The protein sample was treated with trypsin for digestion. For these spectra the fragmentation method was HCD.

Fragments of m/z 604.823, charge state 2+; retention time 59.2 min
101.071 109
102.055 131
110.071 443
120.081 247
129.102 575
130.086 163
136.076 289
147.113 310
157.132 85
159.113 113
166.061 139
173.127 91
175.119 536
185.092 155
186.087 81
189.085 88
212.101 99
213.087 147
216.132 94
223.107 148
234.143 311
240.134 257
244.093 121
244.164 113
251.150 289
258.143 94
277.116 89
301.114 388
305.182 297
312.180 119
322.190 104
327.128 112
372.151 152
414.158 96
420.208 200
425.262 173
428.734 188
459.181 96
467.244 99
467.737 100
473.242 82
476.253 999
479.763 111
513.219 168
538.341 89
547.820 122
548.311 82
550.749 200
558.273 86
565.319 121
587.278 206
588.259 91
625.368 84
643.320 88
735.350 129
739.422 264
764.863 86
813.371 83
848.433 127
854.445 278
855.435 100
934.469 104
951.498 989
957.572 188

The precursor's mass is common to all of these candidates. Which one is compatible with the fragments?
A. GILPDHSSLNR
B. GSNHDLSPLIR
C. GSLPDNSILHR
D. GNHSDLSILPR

Option C. Matches among the b and y ions: 1 for A, 1 for B, 10 for C and 1 for D.

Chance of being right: 0.99
Fragment ions: 110.071 [H immonium]; 175.119 [y1]; 240.134 [b3-H2O]; 258.143 [b3]; 312.180 [y2]; 327.128 [int. PDN]; 414.158 [int. PDNS]; 425.262 [y3]; 467.244 [y8-H2O²⁺]; 467.737 [y8-NH3²⁺]; 476.253 [y8²⁺]; 538.341 [y4]; 625.368 [y5]; 739.422 [y6]; 854.445 [y7]; 855.435 [y7+i]; 934.469 [y8-NH3]; 951.498 [y8]